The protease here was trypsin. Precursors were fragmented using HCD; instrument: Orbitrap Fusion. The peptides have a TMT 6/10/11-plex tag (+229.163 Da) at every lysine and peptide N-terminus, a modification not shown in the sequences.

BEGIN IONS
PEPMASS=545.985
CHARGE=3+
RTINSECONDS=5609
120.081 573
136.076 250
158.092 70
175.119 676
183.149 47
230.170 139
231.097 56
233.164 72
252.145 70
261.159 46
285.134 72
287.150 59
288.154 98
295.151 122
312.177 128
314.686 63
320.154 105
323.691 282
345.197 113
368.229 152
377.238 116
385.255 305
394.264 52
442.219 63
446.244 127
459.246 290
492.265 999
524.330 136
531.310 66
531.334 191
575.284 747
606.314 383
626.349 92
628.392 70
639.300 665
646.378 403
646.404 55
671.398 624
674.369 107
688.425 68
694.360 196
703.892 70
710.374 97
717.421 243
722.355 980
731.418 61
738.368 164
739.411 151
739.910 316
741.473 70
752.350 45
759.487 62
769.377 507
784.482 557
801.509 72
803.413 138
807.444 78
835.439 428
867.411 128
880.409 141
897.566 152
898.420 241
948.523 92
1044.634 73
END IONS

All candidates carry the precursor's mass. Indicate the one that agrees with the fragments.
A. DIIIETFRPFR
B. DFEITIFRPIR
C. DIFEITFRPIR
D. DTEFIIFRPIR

Answer: D (DTEFIIFRPIR). Compare the matched b and y ions: 4 for A, 11 for B, 8 for C and 14 for D.

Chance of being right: 99%
Labelled peaks: 120.081 (F immonium), 158.092 (y1-NH3), 175.119 (y1), 230.170 (intact tag), 231.097 (internal TE), 233.164 (internal FI-CO), 261.159 (internal FI), 345.197 (b1), 368.229 (y3-NH3), 385.255 (y3), 446.244 (b2), 524.330 (y4-NH3), 531.334 (y8^2), 575.284 (b3), 626.349 (b8^2), 646.378 (y10^2), 671.398 (y5-NH3), 688.425 (y5), 694.360 (a4), 722.355 (b4), 731.418 (b10^2), 784.482 (y6-NH3), 801.509 (y6), 807.444 (a5), 835.439 (b5), 897.566 (y7-NH3), 948.523 (b6), 1044.634 (y8-NH3)